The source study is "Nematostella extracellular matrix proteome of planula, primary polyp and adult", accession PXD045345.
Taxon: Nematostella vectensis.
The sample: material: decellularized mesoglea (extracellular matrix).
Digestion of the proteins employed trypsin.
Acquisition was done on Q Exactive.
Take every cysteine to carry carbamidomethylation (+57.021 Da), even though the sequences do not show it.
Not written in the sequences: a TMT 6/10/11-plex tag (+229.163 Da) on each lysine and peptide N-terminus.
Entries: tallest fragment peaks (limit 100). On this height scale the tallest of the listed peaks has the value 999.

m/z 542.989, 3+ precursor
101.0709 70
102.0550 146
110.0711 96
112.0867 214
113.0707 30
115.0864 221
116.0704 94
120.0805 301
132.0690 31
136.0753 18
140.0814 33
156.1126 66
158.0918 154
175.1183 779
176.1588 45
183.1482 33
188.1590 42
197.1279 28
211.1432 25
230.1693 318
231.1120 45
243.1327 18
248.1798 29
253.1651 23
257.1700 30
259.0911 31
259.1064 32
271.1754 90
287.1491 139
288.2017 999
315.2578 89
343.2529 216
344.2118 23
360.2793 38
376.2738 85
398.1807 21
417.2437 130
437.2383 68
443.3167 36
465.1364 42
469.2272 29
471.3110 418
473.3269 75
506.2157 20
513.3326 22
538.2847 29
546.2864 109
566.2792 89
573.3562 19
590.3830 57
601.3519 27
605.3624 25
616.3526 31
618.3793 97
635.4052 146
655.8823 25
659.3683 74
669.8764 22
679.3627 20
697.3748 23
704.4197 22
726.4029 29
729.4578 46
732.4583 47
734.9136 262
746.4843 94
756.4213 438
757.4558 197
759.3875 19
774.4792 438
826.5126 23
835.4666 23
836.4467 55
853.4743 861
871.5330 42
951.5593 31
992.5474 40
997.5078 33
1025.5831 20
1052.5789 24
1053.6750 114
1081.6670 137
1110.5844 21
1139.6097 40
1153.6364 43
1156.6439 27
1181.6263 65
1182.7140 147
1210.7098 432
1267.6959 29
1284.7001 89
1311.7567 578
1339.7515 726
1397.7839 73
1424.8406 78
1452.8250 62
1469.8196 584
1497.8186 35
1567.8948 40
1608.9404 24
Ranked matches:
1) LQFRPPLEEIR [99%]
Mods: only the fixed ones | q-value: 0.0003
Assignments: 175.1183 -> y1; 288.2017 -> y2; 417.2437 -> y3; 546.2864 -> y4; 659.3683 -> y5; 756.4213 -> y6; 853.4743 -> y7; 1156.6439 -> y9; 1284.7001 -> y10; 343.2529 -> b1; 471.3110 -> b2; 618.3793 -> b3; 774.4792 -> b4; 871.5330 -> b5; 1081.6670 -> b7; 1210.7098 -> b8; 1339.7515 -> b9; 1452.8250 -> b10; 158.0918 -> y1-NH3; 271.1754 -> y2-NH3; 835.4666 -> y7-H2O; 836.4467 -> y7-NH3; 992.5474 -> y8-NH3; 1139.6097 -> y9-NH3; 601.3519 -> b3-NH3; 757.4558 -> b4-NH3; 951.5593 -> b6-NH3; 315.2578 -> a1; 443.3167 -> a2; 590.3830 -> a3; 746.4843 -> a4; 1053.6750 -> a7; 1182.7140 -> a8; 1311.7567 -> a9; 1424.8406 -> a10; 183.1482 -> int(PL-CO); 211.1432 -> int(PL); 243.1327 -> int(LE); 259.0911 -> int(EE); 437.2383 -> int(PPLE); 469.2272 -> int(PLEE); 566.2792 -> int(PPLEE); 679.3627 -> int(PPLEEI); 101.0709 -> immonium Q; 102.0550 -> immonium E; 112.0867 -> immonium R-NH3; 120.0805 -> immonium F; 230.1693 -> tag ion